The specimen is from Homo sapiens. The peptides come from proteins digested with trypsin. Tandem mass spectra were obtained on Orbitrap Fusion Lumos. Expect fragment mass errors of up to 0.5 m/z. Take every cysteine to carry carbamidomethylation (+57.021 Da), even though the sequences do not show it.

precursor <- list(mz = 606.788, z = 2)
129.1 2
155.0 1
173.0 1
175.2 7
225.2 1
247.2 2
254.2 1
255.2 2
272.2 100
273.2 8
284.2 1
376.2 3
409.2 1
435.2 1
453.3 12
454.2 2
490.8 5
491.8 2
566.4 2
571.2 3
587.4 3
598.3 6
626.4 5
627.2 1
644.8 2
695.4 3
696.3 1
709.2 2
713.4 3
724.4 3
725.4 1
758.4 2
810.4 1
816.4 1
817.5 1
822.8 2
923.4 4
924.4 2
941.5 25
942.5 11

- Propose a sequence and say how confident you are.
  * MDELHSLDPR (prob. 0.99)

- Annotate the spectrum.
  175.2: y1, 247.2: b2, 255.2: y2-NH3, 272.2: y2, 376.2: b3, 587.4: y5, 626.4: b5, 627.2: b5 13C, 695.4: b6-H2O, 696.3: b6-H2O 13C, 713.4: b6, 724.4: y6, 725.4: y6 13C, 923.4: b8-H2O, 924.4: b8-H2O 13C, 941.5: b8, 942.5: b8 13C

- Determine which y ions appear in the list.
  y1, y2, y5 and y6.

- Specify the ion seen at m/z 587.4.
  Identity of m/z 587.4: y5 - the last 5 residues (SLDPR), charge 1+.

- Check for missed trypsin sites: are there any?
  No, none.

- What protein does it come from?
  Serine/threonine-protein kinase tousled-like 1 (TLK1, Q9UKI8), residues 49 to 58.